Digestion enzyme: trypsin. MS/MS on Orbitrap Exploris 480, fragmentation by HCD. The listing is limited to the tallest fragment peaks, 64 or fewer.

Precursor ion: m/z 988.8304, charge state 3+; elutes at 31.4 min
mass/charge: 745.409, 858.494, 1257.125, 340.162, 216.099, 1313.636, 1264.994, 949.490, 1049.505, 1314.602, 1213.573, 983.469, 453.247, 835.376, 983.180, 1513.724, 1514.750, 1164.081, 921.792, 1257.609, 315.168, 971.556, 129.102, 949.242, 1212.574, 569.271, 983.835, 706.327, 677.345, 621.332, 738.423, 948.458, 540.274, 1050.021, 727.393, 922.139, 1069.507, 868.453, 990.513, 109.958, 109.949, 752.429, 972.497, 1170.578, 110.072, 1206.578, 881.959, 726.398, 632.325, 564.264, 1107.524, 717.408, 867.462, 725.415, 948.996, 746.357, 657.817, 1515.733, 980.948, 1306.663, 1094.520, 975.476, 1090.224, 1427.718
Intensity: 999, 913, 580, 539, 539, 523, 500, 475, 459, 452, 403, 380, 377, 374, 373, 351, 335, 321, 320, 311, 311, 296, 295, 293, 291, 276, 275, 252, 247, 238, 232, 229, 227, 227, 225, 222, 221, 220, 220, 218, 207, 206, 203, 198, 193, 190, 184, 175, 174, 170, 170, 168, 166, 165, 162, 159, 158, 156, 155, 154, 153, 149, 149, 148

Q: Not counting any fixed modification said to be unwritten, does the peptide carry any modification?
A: Nope.

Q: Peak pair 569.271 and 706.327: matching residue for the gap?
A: A difference of 137.056 is observed; it matches histidine (H), residue mass 137.059.

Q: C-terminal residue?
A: Arginine (R)

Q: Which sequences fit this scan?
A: {"TTHLSVLDKDGNAVSLTYTLEHSYGSR": 0.99}

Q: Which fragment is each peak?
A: {"569.271": "y(5)", "706.327": "y(6)", "835.376": "y(7)", "948.458": "y(8)", "1049.505": "y(9)", "1212.574": "y(10)", "1313.636": "y(11)", "1513.724": "y(13)", "340.162": "b(3)", "453.247": "b(4)", "540.274": "b(5)", "752.429": "b(7)", "867.462": "b(8)", "621.332": "b(6)-18", "632.325": "b(12)-18(2+)", "868.453": "b(17)-17(2+)", "949.490": "b(18)-18(2+)", "110.072": "Imm-H", "1213.573": "y(10) 13C"}

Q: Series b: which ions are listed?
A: b3, b4, b5, b7 and b8.

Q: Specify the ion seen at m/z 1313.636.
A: m/z 1313.636 is labelled y(11), which refers to the last 11 residues (TYTLEHSYGSR), charge 1+.

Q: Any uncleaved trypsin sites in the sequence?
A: missed=1; after K9.

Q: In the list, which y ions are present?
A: y5, y6, y7, y8, y9, y10, y11 and y13.